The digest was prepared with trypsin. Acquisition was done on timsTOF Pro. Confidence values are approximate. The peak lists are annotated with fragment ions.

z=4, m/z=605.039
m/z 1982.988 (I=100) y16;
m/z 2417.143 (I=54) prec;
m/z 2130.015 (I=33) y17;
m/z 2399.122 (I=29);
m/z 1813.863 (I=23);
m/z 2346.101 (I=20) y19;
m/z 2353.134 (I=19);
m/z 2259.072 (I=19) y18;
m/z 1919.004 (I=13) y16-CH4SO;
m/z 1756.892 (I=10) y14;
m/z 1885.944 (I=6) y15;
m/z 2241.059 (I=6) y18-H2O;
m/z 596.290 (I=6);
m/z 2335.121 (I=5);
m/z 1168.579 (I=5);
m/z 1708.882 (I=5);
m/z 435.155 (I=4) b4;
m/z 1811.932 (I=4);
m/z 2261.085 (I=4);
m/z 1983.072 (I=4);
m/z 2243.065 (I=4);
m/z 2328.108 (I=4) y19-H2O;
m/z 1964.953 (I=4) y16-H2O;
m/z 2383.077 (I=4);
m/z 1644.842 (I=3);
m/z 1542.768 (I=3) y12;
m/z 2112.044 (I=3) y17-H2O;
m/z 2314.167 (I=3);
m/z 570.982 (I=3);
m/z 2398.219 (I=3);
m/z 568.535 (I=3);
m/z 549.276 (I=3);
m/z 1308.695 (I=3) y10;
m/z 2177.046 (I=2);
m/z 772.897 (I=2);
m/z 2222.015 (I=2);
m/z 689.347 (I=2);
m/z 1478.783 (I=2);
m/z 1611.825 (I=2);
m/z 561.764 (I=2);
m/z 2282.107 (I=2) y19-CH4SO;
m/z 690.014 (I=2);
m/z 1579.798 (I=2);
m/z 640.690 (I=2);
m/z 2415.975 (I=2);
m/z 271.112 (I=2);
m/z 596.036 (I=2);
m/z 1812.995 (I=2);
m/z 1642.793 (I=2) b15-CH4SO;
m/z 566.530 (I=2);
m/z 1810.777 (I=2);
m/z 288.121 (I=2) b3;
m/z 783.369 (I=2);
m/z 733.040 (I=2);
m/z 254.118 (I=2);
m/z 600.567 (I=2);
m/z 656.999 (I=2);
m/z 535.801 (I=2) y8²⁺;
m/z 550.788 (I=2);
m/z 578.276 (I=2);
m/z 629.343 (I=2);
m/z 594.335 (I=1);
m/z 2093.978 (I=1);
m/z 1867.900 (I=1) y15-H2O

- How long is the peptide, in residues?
  The peptide has 20 residues.

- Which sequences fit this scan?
  ASEM(ox)PELTSM(ox)HTLFVREHNR
Confidence: very high, 99%
Other contenders: none

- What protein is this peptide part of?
  Myeloperoxidase (MPO, A6QPT4), residues 380 to 399.

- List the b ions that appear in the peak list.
  b3 and b4.

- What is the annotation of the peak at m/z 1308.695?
  m/z 1308.695 is identified as y10, representing the last 10 residues (HTLFVREHNR), charge 1+.

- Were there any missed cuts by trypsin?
  1, C-terminal to R16.